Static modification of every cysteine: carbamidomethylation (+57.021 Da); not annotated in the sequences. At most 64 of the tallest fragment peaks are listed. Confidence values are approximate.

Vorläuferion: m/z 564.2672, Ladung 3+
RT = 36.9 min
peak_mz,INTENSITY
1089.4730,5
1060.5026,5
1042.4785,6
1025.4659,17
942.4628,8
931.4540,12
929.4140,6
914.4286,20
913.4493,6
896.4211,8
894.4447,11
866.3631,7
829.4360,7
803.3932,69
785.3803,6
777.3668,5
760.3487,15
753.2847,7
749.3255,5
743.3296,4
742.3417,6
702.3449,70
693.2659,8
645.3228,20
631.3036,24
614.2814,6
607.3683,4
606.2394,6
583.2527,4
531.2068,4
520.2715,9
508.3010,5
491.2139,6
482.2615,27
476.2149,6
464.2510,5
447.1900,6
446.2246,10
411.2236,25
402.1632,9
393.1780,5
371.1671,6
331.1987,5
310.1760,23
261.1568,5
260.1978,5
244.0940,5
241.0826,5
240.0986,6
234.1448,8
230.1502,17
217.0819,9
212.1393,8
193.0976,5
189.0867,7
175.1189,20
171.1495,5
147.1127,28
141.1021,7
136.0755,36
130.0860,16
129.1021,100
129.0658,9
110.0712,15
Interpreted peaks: 147.1127 y1; 310.1760 y2; 411.2236 y3; 482.2615 y4; 645.3228 y5; 702.3449 y6; 803.3932 y7; 931.4540 y8; 1060.5026 y9; 230.1502 b2; 331.1987 b3; 446.2246 b4; 631.3036 b6; 760.3487 b7; 129.1021 y1-H2O; 130.0860 y1-NH3; 464.2510 y4-H2O; 785.3803 y7-H2O; 913.4493 y8-H2O; 914.4286 y8-NH3; 1042.4785 y9-H2O; 212.1393 b2-H2O; 614.2814 b6-NH3; 742.3417 b7-H2O; 189.0867 int TD-CO; 217.0819 int TD; 393.1780 int TGYA; 402.1632 int TDGQ; 136.0755 Imm-Y
What it could be: {"TKTDGQEQTGYATYK": 0.99}
Modified residues: none
Explained intensity: 70%
Bonds covered: 12 of 14
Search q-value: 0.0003
Stretches of unproven order: T1-K2, G5-Q6

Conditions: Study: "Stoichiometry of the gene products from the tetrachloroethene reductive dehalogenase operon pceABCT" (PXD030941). Digestion enzyme: trypsin. Acquisition instrument: Orbitrap Exploris 480.